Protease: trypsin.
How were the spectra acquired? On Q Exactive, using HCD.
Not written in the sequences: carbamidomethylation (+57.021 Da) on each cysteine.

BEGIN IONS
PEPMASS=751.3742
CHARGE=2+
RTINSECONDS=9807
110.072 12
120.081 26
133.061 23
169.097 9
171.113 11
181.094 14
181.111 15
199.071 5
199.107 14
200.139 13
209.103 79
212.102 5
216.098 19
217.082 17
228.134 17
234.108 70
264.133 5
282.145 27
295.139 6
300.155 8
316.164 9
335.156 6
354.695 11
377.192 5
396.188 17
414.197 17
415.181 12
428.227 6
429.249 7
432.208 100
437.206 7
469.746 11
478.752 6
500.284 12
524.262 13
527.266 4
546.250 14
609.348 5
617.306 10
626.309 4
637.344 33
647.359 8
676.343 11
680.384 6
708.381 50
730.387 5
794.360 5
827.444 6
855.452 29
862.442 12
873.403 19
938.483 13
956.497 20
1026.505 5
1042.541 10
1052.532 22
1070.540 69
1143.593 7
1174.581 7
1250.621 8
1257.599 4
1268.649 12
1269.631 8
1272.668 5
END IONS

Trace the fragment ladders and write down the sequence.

In neutral form, the 2+ precursor at m/z 751.3742 has a mass of 1500.734 Da.

The y ladder begins at 19.018 (water plus a proton) and is read from the C-terminus:
y1 133.061: +114.043 = N
y2 234.108: +101.047 = T
y3 335.156: +101.048 = T
y4 432.208: +97.052 = P
y5 546.250: +114.042 = N
y7 794.360: +248.110 = a gap consistent with F + T
Mass difference, last y ion to MH+: 707.38 = a stretch that the mass alone does not identify

b-ion ladder, read starting at the N-terminus, from a single proton (1.007):
b2 209.103: +208.096 = a gap consistent with A + H
b4 377.192: +168.089 = a gap consistent with A + P
b5 524.262: +147.070 = F
b6 637.344: +113.082 = L/I
b7 708.381: +71.037 = A
b8 855.452: +147.071 = F
b9 956.497: +101.045 = T
b10 1070.540: +114.043 = N
b12 1268.649: +198.109 = a gap consistent with P + T
Between the last b ion and the whole peptide (MH+ - H2O): 215.08 = a gap consistent with N + T, or Q + S

The steps fix <gap 208.096><gap 168.089>FLAFTNPTTN, where a mass stands for residues that they leave open. I and L are not distinguished.

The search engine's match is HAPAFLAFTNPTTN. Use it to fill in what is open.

HA weighs 208.096, for the gap of 208.096.
PA weighs 168.090, for the gap of 168.089.
Peptide mass: 1500.736 Da (calculated).

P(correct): 0.99
Assignments: 110.07 is imm. H | 120.08 is imm. F | 133.06 is y1 | 169.10 is int. AP | 171.11 is int. PT-CO | 181.11 is a2 | 199.11 is int. PT | 209.10 is b2 | 212.10 is int. NP | 216.10 is y2-H2O | 217.08 is y2-NH3 | 234.11 is y2 | 282.15 is int. PTT-H2O | 300.16 is int. PTT | 316.16 is int. PAF | 335.16 is y3 | 354.70 is b7++ | 377.19 is b4 | 414.20 is y4-H2O | 415.18 is y4-NH3 | 428.23 is b8++ | 429.25 is int. PAFL | 432.21 is y4 | 469.75 is b9-H2O++ | 478.75 is b9++ | 500.28 is int. PAFLA | 524.26 is b5 | 546.25 is y5 | 609.35 is a6 | 626.31 is b12-NH3++ | 637.34 is b6 | 676.34 is b13-H2O++ | 680.38 is a7 | 708.38 is b7 | 794.36 is y7 | 855.45 is b8 | 938.48 is b9-H2O | 956.50 is b9 | 1042.54 is a10 | 1052.53 is b10-H2O | 1070.54 is b10 | 1250.62 is b12-H2O | 1268.65 is b12